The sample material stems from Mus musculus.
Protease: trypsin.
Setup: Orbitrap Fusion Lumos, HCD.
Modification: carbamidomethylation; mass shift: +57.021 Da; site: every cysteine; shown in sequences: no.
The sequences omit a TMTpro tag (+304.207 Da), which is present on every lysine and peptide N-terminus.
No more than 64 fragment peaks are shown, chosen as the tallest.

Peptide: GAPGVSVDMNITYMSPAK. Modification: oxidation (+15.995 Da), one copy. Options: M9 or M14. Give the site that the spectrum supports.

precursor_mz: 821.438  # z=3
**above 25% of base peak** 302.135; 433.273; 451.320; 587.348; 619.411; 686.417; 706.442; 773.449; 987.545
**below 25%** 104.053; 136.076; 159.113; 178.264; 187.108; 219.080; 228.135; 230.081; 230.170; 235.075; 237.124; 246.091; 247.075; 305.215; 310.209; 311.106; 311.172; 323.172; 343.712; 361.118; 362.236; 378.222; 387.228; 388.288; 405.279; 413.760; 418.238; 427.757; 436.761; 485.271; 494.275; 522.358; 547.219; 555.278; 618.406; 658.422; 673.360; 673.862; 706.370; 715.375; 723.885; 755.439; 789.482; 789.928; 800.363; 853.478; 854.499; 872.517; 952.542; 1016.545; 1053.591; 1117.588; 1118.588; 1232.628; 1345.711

Take y5 at 853.478, b9 at 1118.588 and b10 at 1232.628: this evidence fits M14 and not M9. M14 carries the modification: GAPGVSVDMNITYM[Oxidation]SPAK.

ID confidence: 99%
Interpreted peaks: 451.320 [y1], 522.358 [y2], 619.411 [y3], 310.209 [y3^2+], 706.442 [y4], 853.478 [y5], 1016.545 [y6], 1117.588 [y7], 362.236 [b1], 433.273 [b2], 587.348 [b4], 686.417 [b5], 773.449 [b6], 872.517 [b7], 987.545 [b8], 1118.588 [b9], 1232.628 [b10], 1345.711 [b11], 789.482 [y5-64], 418.238 [y5-18^2+], 952.542 [y6-64], 1053.591 [y7-64], 755.439 [b6-18], 854.499 [b7-18], 405.279 [a2], 658.422 [a5], 159.113 [internal VS-28], 187.108 [internal VS], 219.080 [internal DM-28], 228.135 [internal NI], 235.075 [internal M[Oxidation]S], 246.091 [internal MN], 247.075 [internal DM], 302.135 [internal SVD], 311.106 [internal YM[Oxidation]], 361.118 [internal DMN], 555.278 [internal PGVSVD], 104.053 [immonium M], 136.076 [immonium Y], 305.215 [whole tag]